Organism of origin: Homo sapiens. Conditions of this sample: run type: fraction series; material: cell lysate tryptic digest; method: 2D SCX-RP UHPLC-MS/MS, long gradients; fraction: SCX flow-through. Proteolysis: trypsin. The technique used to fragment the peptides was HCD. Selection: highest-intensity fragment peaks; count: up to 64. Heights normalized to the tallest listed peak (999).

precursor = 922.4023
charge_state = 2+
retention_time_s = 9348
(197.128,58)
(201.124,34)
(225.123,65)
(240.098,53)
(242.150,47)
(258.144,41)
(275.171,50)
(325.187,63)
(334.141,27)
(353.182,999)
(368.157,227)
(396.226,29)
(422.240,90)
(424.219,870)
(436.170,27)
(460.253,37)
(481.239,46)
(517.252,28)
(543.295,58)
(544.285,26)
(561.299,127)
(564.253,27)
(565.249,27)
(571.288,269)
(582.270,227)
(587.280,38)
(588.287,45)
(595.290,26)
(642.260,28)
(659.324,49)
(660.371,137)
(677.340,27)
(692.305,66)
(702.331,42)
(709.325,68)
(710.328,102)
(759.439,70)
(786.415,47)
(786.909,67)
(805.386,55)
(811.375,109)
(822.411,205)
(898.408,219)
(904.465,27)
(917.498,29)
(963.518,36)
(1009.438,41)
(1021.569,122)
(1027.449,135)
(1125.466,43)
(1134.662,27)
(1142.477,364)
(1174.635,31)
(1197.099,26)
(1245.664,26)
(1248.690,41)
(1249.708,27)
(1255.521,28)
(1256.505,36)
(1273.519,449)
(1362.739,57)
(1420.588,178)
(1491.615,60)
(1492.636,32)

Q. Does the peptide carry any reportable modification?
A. Yes, it has cyclisation to pyroglutamate on the N-terminus and carbamidomethylation on C12.

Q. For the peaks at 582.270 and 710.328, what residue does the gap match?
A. The difference is 128.058, which corresponds to glutamine (Q), residue mass 128.059.

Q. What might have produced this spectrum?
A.
1) [-17.0265]-QLQAFMDESTQC[+57.0215]FQK (99%)

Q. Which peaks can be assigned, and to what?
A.
197.128,a2
225.123,b2
242.150,internal LQ
258.144,y2-NH3
275.171,y2
325.187,a3
353.182,b3
396.226,a4
422.240,y3
424.219,b4
460.253,internal LQAF
543.295,a5
565.249,y4-NH3
571.288,b5
582.270,y4
702.331,b6
710.328,y5
811.375,y6
898.408,y7
1009.438,y8-H2O
1027.449,y8
1142.477,y9
1273.519,y10
1420.588,y11
1491.615,y12

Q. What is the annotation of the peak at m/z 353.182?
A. m/z 353.182, ion b3, the first 3 residues (QLQ), charge 1+.

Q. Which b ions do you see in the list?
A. b2, b3, b4, b5 and b6.